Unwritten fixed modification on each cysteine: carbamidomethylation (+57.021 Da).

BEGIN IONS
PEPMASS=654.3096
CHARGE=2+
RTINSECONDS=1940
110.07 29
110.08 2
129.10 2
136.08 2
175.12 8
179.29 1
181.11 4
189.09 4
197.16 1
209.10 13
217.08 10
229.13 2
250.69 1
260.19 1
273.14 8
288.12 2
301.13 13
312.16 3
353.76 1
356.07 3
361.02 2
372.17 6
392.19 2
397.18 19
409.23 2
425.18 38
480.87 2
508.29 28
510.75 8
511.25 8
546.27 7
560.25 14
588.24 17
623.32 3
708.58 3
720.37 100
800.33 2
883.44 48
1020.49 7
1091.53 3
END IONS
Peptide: SEAHYPDVYAR (near certain, 99%)
Modifications: none
Mass error: +8.0 ppm
Explained intensity: 95%
Cleavages seen: 8 of 10
Observed mass: 1306.605 Da
Explained peaks: 110.07 (H immonium), 136.08 (Y immonium), 175.12 (y1), 181.11 (int. AH-CO), 189.09 (a2), 209.10 (int. AH), 217.08 (b2), 229.13 (y2-NH3), 273.14 (int. HY-CO), 288.12 (b3), 301.13 (int. HY), 312.16 (y5++), 372.17 (int. AHY), 392.19 (y3-NH3), 397.18 (a4), 409.23 (y3), 425.18 (b4), 508.29 (y4), 510.75 (y8++), 511.25 (y8++ M+1), 546.27 (y9++), 560.25 (a5), 588.24 (b5), 623.32 (y5), 720.37 (y6), 800.33 (b7), 883.44 (y7), 1020.49 (y8), 1091.53 (y9)

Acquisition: Species sampled: Homo sapiens. Which fragmentation method? HCD.